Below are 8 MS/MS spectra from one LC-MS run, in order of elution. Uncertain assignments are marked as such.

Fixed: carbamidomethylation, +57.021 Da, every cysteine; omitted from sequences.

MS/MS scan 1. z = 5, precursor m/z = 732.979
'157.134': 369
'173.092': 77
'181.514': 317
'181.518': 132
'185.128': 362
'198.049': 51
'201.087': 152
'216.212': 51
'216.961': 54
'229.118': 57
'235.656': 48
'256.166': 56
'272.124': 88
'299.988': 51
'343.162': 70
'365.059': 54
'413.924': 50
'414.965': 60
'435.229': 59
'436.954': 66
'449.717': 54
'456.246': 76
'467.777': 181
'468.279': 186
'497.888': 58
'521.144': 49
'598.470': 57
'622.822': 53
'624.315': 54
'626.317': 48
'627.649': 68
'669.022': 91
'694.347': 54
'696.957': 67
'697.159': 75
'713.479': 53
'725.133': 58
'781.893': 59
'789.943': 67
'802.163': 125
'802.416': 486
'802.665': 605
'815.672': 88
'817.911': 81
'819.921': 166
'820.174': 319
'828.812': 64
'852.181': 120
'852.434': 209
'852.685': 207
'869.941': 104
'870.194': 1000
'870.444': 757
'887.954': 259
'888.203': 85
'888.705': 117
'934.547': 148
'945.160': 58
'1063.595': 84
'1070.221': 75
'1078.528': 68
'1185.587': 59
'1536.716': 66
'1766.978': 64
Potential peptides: {"LAAEAPEFHLVLGGHDHHYVSAFVEPHNNLLVK": 0.60}
Peak labels: 934.55 y8; 467.78 y8(2+); 1063.60 y9; 1185.59 y21(2+); 185.13 b2; 256.17 b3; 456.25 b5; 157.13 a2; 468.28 y8(2+) isotope

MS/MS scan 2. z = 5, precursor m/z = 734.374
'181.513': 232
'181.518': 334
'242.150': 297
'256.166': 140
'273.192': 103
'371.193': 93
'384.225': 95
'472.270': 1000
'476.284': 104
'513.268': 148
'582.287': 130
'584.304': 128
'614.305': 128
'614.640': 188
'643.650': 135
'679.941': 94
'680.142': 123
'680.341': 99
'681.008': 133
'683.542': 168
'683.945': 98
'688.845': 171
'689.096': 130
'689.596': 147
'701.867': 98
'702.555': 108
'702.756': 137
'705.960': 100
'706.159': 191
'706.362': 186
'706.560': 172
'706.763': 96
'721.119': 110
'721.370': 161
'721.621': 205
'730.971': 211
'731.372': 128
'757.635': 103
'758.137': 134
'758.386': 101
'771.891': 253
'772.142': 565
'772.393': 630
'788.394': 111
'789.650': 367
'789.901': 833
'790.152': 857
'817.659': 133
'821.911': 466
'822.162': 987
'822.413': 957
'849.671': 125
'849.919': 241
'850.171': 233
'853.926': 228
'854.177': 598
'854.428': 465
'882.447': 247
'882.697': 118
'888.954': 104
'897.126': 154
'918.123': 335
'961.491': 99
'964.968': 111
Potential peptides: {"AALQEAGFKPGELSDLLSPHGM(ox)GLSSDVRPDTISR": 0.90}
Peak labels: 476.28 y4; 472.27 y8(2+); 701.87 y13(2+); 614.31 y17(3+); 681.01 y19(3+); 918.12 y26(3+); 705.96 y33(5+); 256.17 b3; 384.23 b4; 513.27 b5; 584.30 b6; 788.39 b8; 730.97 precursor-NH3(5+); 614.64 y17(3+) isotope; 706.16 y33(5+) isotope; 706.36 y33(5+) 2nd isotope; 706.56 y33(5+) 3rd isotope

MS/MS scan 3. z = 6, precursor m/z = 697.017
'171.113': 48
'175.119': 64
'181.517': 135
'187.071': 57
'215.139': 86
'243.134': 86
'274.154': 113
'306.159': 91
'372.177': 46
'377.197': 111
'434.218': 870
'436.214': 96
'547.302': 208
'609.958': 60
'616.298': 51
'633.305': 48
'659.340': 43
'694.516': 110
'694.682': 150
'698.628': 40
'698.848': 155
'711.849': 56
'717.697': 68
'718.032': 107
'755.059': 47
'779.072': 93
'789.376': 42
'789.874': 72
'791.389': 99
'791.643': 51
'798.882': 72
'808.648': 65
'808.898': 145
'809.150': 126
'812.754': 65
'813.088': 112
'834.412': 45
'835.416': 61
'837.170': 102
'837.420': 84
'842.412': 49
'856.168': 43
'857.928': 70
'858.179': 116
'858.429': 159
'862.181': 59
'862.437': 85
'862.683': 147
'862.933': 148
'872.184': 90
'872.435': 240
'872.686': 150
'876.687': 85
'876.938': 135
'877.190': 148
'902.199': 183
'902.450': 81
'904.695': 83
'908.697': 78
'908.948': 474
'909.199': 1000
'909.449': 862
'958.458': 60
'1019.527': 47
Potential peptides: {"LEELDKEHGELQSSFTALSAAHQSLSAAHAALTGELGAMR": 0.60}
Peak labels: 175.12 y1; 306.16 y2; 377.20 y3; 434.22 y4; 547.30 y5; 274.15 y5(2+); 834.41 y8; 755.06 y23(3+); 243.13 b2; 372.18 b3; 789.38 b14-H2O(2+); 789.87 b14-NH3(2+); 215.14 a2

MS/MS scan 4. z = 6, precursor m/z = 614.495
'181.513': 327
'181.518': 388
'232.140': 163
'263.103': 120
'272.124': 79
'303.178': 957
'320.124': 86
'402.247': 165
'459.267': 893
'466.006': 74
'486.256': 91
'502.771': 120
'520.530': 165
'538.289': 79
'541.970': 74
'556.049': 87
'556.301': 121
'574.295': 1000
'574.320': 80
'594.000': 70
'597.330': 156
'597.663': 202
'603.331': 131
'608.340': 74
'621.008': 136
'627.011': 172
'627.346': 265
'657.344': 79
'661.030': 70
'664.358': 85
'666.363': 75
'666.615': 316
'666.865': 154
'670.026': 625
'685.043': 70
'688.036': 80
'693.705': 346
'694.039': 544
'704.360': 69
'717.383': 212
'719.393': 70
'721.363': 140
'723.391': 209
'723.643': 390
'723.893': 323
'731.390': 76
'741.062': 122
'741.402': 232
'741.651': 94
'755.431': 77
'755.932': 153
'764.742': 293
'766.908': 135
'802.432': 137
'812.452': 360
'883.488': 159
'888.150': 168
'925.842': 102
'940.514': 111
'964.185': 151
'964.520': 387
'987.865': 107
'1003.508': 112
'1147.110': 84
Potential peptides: {"RPEGALPHLKLPAEGGPSAEAAAALKELDAFDGVAGR": 0.99}
Peak labels: 232.14 y2; 303.18 y3; 402.25 y4; 459.27 y5; 574.30 y6; 721.36 y7; 731.39 y14(2+); 766.91 y15(2+); 802.43 y16(2+); 755.43 b14(2+); 812.45 b16(2+); 541.97 b16(3+); 574.32 b17(3+); 603.33 b18(3+); 627.01 b19(3+); 670.03 b20(3+); 693.71 b21(3+); 717.38 b22(3+); 741.06 b23(3+); 764.74 b24(3+); 888.15 b27(3+); 925.84 b28(3+); 964.19 b29(3+); 987.87 b30(3+); 263.10 internal FD; 272.12 internal AEA; 320.12 internal FDG; 486.26 internal KELD; 627.35 b19(3+) isotope; 694.04 b21(3+) isotope; 741.40 b23(3+) isotope; 964.52 b29(3+) isotope

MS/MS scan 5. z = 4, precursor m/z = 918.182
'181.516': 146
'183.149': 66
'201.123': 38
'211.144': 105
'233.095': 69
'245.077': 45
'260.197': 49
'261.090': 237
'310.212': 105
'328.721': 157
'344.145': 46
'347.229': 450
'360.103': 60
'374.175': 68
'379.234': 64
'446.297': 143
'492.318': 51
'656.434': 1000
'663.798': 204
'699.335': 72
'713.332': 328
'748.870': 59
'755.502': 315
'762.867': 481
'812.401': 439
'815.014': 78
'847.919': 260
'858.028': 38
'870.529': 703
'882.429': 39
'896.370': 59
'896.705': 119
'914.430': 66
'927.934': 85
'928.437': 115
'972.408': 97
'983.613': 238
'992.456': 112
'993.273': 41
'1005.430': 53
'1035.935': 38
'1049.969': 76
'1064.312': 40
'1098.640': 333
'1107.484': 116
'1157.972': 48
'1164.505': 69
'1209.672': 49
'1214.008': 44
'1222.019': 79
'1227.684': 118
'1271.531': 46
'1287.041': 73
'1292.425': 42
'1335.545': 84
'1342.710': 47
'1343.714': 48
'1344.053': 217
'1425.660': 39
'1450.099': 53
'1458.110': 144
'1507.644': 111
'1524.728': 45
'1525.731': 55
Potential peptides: {"MELPANRDHFDVVVACEDDNDEDLDVPLVSIK": 0.99}
Peak labels: 260.20 y2; 347.23 y3; 446.30 y4; 656.43 y6; 328.72 y6(2+); 755.50 y7; 870.53 y8; 983.61 y9; 1098.64 y10; 1227.68 y11; 1342.71 y12; 261.09 b2; 374.18 b3; 812.40 b7; 663.80 b11(2+); 1425.66 b12; 713.33 b12(2+); 1524.73 b13; 762.87 b13(2+); 847.92 b15(2+); 927.93 b16(2+); 992.46 b17(2+); 1049.97 b18(2+); 1107.48 b19(2+); 1164.51 b20(2+); 1222.02 b21(2+); 815.01 b21(3+); 858.03 b22(3+); 1344.05 b23(2+); 896.37 b23(3+); 1458.11 b25(2+); 972.41 b25(3+); 1507.64 b26(2+); 1005.43 b26(3+); 1209.67 y11-H2O; 1335.55 b23-NH3(2+); 233.10 a2; 183.15 internal LP-CO; 201.12 internal SI; 211.14 internal LP; 245.08 internal ED; 310.21 internal VPL; 344.15 internal DLD; 360.10 internal EDD; 896.71 b23(3+) isotope; 928.44 b16(2+) isotope; 1343.71 y12 isotope; 1525.73 b13 isotope

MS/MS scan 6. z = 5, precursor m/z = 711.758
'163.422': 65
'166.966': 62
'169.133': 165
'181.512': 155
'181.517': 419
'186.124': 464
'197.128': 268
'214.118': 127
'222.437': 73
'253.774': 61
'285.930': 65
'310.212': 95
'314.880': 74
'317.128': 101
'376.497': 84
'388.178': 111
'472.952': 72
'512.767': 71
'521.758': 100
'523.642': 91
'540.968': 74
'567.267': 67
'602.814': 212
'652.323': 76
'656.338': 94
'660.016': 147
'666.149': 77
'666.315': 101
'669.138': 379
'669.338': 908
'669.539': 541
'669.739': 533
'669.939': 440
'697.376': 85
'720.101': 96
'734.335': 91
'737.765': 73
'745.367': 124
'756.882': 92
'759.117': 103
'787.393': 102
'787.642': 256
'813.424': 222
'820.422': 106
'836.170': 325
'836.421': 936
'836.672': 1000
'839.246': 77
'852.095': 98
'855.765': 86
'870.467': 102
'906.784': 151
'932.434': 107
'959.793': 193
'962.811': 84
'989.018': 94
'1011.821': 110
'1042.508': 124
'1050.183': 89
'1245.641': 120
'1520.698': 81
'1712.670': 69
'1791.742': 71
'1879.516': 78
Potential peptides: {"NVPVLGVCYGM(ox)QMITHLLGGEVKPAVHGGEYGR": 0.30, "NVPVLGVCYGMQM(ox)ITHLLGGEVKPAVHGGEYGR": 0.30}
Too few site-determining ions to place the modification firmly.
Peak labels (best match): 388.18 y7(2+); 1042.51 y10; 521.76 y10(2+); 756.88 y15(2+); 813.42 y16(2+); 989.02 y19(2+); 697.38 y20(3+); 669.14 y31(5+); 214.12 b2; 186.12 a2; 669.34 y31(5+) isotope; 669.54 y31(5+) 2nd isotope; 669.74 y31(5+) 3rd isotope

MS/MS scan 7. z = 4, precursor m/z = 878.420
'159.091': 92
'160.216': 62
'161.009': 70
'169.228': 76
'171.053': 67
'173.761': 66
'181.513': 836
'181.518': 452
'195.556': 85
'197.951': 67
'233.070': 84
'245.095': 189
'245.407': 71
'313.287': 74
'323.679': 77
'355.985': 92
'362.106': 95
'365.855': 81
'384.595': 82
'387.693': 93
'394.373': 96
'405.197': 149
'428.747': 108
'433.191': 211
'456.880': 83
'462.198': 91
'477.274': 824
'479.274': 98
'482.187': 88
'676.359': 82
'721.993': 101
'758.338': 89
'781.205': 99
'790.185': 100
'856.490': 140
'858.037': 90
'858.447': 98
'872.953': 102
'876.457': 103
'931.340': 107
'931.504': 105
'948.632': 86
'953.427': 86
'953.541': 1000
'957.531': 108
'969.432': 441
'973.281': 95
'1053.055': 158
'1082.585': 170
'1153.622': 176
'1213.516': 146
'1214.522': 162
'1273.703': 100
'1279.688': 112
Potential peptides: {"MGPFGPGPPMPM(ox)PSVDGDFGAGELAEPPSAAELLR": 0.45, "MGPFGPGPPM(ox)PMPSVDGDFGAGELAEPPSAAELLR": 0.15}
Too few site-determining ions to place the modification firmly.
Peak labels (best match): 856.49 y8; 428.75 y8(2+); 953.54 y9; 477.27 y9(2+); 1082.59 y10; 1153.62 y11; 433.19 b4; 969.43 b10; 1213.52 b12; 405.20 a4; 1214.52 b12 isotope

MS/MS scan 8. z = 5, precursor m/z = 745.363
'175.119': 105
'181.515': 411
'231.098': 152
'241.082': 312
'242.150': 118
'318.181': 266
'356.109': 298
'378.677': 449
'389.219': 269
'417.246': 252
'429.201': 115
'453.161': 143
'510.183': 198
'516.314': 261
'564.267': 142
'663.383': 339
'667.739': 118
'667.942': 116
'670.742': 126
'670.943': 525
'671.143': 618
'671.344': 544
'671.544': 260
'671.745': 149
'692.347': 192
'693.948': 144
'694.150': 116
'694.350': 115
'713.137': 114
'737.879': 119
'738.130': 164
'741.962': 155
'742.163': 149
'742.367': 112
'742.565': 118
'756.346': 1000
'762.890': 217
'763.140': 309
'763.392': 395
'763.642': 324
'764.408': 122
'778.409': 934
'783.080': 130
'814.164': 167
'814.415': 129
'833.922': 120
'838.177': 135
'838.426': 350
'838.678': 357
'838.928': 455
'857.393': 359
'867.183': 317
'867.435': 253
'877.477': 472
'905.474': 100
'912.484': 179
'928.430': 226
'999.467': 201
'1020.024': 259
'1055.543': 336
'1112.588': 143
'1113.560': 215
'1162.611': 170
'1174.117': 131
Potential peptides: {"EEDPGFTLLHYVAMLGHTTLADAIQAATPEAM(ox)HR": 0.60}
Peak labels: 175.12 y1; 756.35 y6; 378.68 y6(2+); 857.39 y7; 429.20 y7(2+); 928.43 y8; 999.47 y9; 564.27 y10(2+); 670.74 y31(5+); 692.35 y6-CH4SO; 241.08 b2-H2O; 356.11 b3-H2O; 453.16 b4-H2O; 510.18 b5-H2O; 231.10 a2; 741.96 precursor-NH3(5+); 742.16 precursor-NH3(5+) isotope; 742.37 precursor-NH3(5+) 2nd isotope; 742.57 precursor-NH3(5+) 3rd isotope

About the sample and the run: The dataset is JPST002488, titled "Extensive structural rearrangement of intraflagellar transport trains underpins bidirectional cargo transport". Organism(s): Chlamydomonas reinhardtii. Sample conditions: strain: CC-4422 (dhc1b-3, mt+); genotype: dhc1b-3 temperature-sensitive dynein-2 heavy chain mutant; material: cilia; treatment: 34 °C for 10 hours, in situ DSSO cross-linking; medium: Tris-acetate-phosphate (TAP); extract: DSSO cross-linked peptides, size exclusion chromatography fraction; fraction: SEC B2. The protease used was trypsin. The instrument used was Orbitrap Eclipse.